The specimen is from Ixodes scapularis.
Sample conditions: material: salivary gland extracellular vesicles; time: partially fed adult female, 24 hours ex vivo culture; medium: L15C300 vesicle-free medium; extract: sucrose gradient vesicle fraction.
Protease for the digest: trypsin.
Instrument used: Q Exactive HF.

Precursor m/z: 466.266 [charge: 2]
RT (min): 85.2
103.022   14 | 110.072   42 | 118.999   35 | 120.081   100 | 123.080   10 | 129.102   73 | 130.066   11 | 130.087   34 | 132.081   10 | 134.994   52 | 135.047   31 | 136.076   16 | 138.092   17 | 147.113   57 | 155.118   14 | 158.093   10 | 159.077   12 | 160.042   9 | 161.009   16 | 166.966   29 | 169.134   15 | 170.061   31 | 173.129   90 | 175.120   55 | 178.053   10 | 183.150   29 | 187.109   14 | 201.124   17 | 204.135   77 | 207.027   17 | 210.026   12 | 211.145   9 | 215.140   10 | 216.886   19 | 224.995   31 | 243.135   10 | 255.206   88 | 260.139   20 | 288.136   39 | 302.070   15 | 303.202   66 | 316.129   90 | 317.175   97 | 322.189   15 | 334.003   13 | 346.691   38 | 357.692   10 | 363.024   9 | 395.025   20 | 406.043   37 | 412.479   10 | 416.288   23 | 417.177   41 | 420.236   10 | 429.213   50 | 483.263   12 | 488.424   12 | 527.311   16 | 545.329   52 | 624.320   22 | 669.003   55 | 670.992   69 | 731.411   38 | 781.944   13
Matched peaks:
129.10  y1-H2O
130.09  y1-NH3
147.11  y1
173.13  a2
187.11  y2-NH3
201.12  b2
204.14  y2
303.20  y3
357.69  y6-NH3 2+
416.29  y4
417.18  internal TWE
429.21  internal WEL
545.33  y5
731.41  y6
ID: VTWELVGK, very high
Formula: C44H70N10O12
Calculated mass: 930.5175 Da
Explained intensity: 32%
Backbone bonds with an ion: 6 of 7
From protein: Putative receptor mediating netrin-dependent axon guidance (A0A4D5S1A1)
Measured neutral mass: 930.517 Da
Residues whose order the peaks leave open: V1-T2